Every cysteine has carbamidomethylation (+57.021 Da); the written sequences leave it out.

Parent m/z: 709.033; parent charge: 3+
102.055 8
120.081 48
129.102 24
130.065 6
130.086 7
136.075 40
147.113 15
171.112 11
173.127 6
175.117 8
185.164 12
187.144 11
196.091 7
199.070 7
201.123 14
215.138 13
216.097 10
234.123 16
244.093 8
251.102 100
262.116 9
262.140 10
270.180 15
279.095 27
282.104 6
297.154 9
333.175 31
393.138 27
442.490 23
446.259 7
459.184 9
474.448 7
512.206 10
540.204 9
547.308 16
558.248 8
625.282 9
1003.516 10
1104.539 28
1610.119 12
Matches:
1) DYNFIGVIVTNENVTLADK [0.99]
PTMs: none | Theoretical neutral mass: 2124.0739 Da | Share of listed intensity explained: 81% | Cleavages seen: 10 of 18 | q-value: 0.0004 | Order taken from the database: D1-Y2, I5-V9, N11-V14
Annotation:
102.055 8 imm(E)
120.081 48 imm(F)
129.102 24 y1-H2O
130.065 6 none
130.086 7 y1-NH3
136.075 40 imm(Y)
147.113 15 y1
171.112 11 internal IG
173.127 6 internal VT-CO
175.117 8 none
185.164 12 none
187.144 11 internal TL-CO
196.091 7 none
199.070 7 none
201.123 14 internal VT
215.138 13 internal TL
216.097 10 internal TN
234.123 16 internal NF-CO
244.093 8 internal NE
251.102 100 a2
262.116 9 internal NF
262.140 10 y2
270.180 15 internal IGV
279.095 27 b2
282.104 6 none
297.154 9 none
333.175 31 y3
393.138 27 b3
442.490 23 none
446.259 7 y4
459.184 9 internal TNEN
474.448 7 none
512.206 10 none
540.204 9 b4
547.308 16 y5
558.248 8 none
625.282 9 none
1003.516 10 y9
1104.539 28 y10
1610.119 12 none

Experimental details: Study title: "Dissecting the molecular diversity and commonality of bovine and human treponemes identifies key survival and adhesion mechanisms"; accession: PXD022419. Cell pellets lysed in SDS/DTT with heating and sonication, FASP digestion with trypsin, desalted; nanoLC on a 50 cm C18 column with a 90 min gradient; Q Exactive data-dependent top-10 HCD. The peptides come from proteins digested with trypsin. Instrument: Q Exactive.